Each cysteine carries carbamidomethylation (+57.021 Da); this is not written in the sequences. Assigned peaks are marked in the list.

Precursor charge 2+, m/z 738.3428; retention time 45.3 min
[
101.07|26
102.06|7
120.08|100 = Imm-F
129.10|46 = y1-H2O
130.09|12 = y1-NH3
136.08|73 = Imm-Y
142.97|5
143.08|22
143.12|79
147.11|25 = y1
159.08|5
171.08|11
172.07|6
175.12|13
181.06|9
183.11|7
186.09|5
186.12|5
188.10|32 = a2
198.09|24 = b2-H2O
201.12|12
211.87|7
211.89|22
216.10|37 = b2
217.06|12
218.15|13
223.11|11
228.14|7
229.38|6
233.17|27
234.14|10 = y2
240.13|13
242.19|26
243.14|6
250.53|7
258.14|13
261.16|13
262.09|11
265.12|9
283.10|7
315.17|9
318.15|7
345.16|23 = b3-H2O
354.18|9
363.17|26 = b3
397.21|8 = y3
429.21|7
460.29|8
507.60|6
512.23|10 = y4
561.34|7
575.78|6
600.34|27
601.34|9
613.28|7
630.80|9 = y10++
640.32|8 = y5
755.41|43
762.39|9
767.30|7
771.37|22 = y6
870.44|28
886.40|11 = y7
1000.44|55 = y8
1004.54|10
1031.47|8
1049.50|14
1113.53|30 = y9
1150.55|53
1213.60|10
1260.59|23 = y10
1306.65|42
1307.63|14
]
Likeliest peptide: NTFINDMKDYSK
Est. probability: 99%
Monoisotopic mass: 1474.6762 Da
Cleavages seen: 10 of 11
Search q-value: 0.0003
Protein's organism: Clostridioides difficile
Measured neutral mass: 1474.671 Da

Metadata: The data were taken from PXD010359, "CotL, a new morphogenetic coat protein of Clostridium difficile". The sample analysed here came from Clostridioides difficile 630. Sample conditions: strain: 630; material: spores; extract: total spore proteins, urea 8 M. The peptides result from digestion with trypsin. The fragmentation method was HCD, and the measurements were made on Q Exactive HF.